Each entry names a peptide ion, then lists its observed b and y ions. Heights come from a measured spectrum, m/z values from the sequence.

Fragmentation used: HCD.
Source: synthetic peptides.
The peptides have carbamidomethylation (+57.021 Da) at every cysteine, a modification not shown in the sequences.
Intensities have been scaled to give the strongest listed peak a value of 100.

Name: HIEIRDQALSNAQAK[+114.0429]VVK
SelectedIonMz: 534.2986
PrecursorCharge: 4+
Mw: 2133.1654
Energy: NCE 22
147.113:19% [y1]
246.181:10% [y2]
251.150:7% [b2]
329.716:5% [y5 2+]
345.250:8% [y3]
359.533:4% [b9 3+]
393.745:7% [y6 2+]
429.264:14% [y7 2+]
450.237:33% [b12 3+]
482.254:12% [b8 2+]
516.602:5% [b14 3+]
529.801:18% [y9 2+]
538.796:33% [b9 2+]
582.312:24% [b10 2+]
585.667:5% [y15 3+]
587.388:28% [y4]
597.315:8% [b15 3+]
628.681:8% [y16 3+]
630.338:25% [b16 3+]
639.333:100% [b11 2+]
658.425:70% [y5]
663.361:24% [b17 3+]
674.852:67% [b12 2+]
738.881:22% [b13 2+]
774.400:12% [b14 2+]
786.483:27% [y6]
END

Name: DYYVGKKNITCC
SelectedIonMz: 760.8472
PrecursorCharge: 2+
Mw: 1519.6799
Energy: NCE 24
179.048:24% [y1]
279.098:64% [b2]
339.079:83% [y2]
440.127:49% [y3]
442.161:100% [b3]
490.736:10% [y8 2+]
540.270:36% [y9 2+]
541.229:19% [b4]
553.211:5% [y4]
591.811:2% [b10 2+]
598.251:5% [b5]
621.802:83% [y10 2+]
667.254:7% [y5]
671.827:36% [b11 2+]
703.334:79% [y11 2+]
726.346:2% [b6]
795.349:21% [y6]
854.441:8% [b7]
923.444:8% [y7]
968.484:5% [b8]
980.465:61% [y8]
1079.534:26% [y9]
1081.568:22% [b9]
1182.615:18% [b10]
1242.597:9% [y10]
1342.646:4% [b11]
END

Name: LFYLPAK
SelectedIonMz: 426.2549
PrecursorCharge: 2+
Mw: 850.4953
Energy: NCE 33
147.113:16% [y1]
218.150:10% [y2]
261.160:8% [b2]
315.203:100% [y3]
424.223:3% [b3]
428.287:13% [y4]
591.350:18% [y5]
738.419:12% [y6]
END

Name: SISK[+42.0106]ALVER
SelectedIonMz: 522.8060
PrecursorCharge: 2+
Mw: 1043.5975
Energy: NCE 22
175.119:5% [y1]
201.123:37% [b2]
288.155:5% [b3]
304.162:12% [y2]
379.232:2% [y6 2+]
403.230:18% [y3]
422.748:98% [y7 2+]
458.261:4% [b4]
479.290:4% [y8 2+]
516.314:18% [y4]
529.298:7% [b5]
587.351:37% [y5]
642.382:5% [b6]
741.451:4% [b7]
757.457:11% [y6]
844.489:100% [y7]
870.493:2% [b8]
END

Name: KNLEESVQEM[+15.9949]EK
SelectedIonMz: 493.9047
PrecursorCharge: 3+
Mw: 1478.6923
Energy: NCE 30
147.113:22% [y1]
243.145:3% [b2]
276.155:8% [y2]
340.650:3% [y5 2+]
356.229:11% [b3]
390.184:4% [y6 2+]
423.191:15% [y3]
485.272:24% [b4]
552.233:47% [y4]
614.314:25% [b5]
680.292:100% [y5]
701.346:79% [b6]
779.360:13% [y6]
800.415:11% [b7]
866.392:8% [y7]
END

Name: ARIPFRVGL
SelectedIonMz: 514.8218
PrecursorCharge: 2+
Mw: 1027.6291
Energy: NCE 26
132.102:19% [y1]
189.123:19% [y2]
228.146:43% [b2]
288.192:5% [y3]
341.230:22% [b3]
344.711:8% [y6 2+]
371.230:38% [b6 2+]
401.253:8% [y7 2+]
420.764:11% [b7 2+]
688.414:100% [y6]
801.498:76% [y7]
END

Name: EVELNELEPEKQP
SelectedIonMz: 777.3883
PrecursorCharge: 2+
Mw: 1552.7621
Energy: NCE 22
116.071:64% [y1]
229.118:15% [b2]
244.129:18% [y2]
358.161:21% [b3]
372.224:20% [y3]
471.245:9% [b4]
501.267:5% [y4]
585.288:7% [b5]
598.320:100% [y5]
598.812:3% [y10 2+]
655.827:6% [b11 2+]
663.333:10% [y11 2+]
714.330:13% [b6]
719.857:80% [b12 2+]
727.362:19% [y6]
827.415:14% [b7]
840.446:12% [y7]
956.457:47% [b8]
969.489:8% [y8]
1083.532:15% [y9]
1182.552:6% [b10]
1196.616:7% [y10]
1310.647:13% [b11]
1325.658:7% [y11]
1438.706:28% [b12]
END